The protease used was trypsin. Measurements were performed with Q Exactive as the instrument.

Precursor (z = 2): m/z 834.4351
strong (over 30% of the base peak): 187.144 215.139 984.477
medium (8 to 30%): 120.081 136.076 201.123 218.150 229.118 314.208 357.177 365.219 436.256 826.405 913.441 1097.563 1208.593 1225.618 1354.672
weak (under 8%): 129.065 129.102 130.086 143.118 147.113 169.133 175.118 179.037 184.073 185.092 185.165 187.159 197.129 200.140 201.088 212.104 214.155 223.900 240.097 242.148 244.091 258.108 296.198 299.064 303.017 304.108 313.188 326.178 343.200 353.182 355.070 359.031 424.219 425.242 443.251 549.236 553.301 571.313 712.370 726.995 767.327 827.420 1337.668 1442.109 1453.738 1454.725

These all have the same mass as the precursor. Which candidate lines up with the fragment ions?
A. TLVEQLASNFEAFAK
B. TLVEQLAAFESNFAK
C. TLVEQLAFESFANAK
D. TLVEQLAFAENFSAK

Choice A, TLVEQLASNFEAFAK. Ion matches (b and y): 16 for A, 13 for B, 12 for C and 12 for D.

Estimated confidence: 99%
Peak identities:
mz,ion
215.14,b2
187.14,a2
984.48,y9
913.44,y8
120.08,Imm-F
1097.56,y10
1354.67,y12
229.12,internal VE
357.18,internal VEQ
365.22,y3
314.21,b3
436.26,y4
218.15,y2
1208.59,y11-NH3
1225.62,y11
201.12,y2-NH3
826.41,y7
712.37,y6
129.10,y1-H2O
130.09,y1-NH3
553.30,b5-H2O
147.11,y1
197.13,b2-H2O
240.10,internal EQ-H2O
571.31,b5
425.24,b4-H2O
1453.74,y13
443.25,b4
258.11,internal EQ
296.20,b3-H2O
313.19,internal QLA
242.15,internal QL
214.16,internal QL-CO
201.09,internal EA
200.14,y2-H2O